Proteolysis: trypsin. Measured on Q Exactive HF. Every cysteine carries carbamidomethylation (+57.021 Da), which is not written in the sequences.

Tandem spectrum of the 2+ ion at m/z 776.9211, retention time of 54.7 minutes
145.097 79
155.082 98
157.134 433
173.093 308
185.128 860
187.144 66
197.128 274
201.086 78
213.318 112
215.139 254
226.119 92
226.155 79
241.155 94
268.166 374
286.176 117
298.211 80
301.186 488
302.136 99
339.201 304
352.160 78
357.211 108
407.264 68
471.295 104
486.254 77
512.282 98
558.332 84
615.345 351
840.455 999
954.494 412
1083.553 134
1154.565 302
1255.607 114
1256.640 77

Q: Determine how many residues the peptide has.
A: A total of 16 residues.

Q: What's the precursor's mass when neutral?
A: Multiplying (m/z − 1.00728) by 2 gives a neutral mass of 1551.828 Da.

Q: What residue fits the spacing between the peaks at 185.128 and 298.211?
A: Gap of 113.083 observed, consistent with residue mass 113.084 for leucine or isoleucine (L/I).

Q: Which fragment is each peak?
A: 840.455 y9, 185.128 b2, 301.186 y3, 157.134 a2, 954.494 y10, 268.166 internal IGP, 615.345 y7, 173.093 internal TA, 1154.565 y12, 197.128 internal LT-H2O, 215.139 internal LT, 1083.553 y11, 286.176 internal ALT, 1255.607 y13, 357.211 internal ALTA, 471.295 y5, 302.136 internal TAE, 155.082 internal GP, 226.119 internal PQ, 558.332 y6, 298.211 b3, 145.097 internal TA-CO, 226.155 y2-H2O, 201.086 internal AE, 187.144 internal LT-CO

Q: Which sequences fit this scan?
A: LALTAENPQGSGIGPK
Confidence: 0.99

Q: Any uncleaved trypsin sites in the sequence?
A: Missed cleavages: none.